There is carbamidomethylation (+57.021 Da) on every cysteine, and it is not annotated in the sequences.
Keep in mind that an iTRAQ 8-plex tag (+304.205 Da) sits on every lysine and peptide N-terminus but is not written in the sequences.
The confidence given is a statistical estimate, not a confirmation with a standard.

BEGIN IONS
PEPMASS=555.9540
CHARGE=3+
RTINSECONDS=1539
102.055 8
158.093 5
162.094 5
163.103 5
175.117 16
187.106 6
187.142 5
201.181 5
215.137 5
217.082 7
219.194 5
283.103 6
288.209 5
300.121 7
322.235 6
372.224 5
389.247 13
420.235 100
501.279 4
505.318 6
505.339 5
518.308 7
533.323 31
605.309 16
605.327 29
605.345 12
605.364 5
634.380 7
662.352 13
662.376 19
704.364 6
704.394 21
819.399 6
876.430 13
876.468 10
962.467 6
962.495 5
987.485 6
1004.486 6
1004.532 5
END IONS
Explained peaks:
102.055 immonium E
158.093 y1-NH3
175.117 y1
187.106 int(VS)
187.142 int(TI-CO)
215.137 int(TI)
217.082 int(SE)
288.209 y2
372.224 y3-NH3
389.247 y3
420.235 b1
505.318 a2
533.323 b2
605.327 y5
634.380 a3
662.376 b3
704.394 y6
819.399 y7
876.430 y8
962.467 b6
987.485 y9-NH3
1004.486 y9
Best match: DLEQGDVSETIR
Chance of being right: 0.99
PTMs: only the fixed ones
Elemental formula: C62[13C]7H116N19[15N]O27
Monoisotopic mass: 1664.8524 Da
Mass error: -7.3 ppm
Share of listed intensity explained: 72%
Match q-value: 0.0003
From protein: DNA ligase (LIG3, A0ABI7YAX6)
Location: 345-356
Organism: Felis catus
Measured neutral mass: 1664.840 Da
Order taken from the database: S8-E9

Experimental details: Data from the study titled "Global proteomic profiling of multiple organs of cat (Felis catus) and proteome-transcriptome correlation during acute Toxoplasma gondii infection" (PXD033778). Biological source: Felis catus. Experimental condition: time: 7 days post-infection. The digestion used trypsin. Acquired on TripleTOF 5600.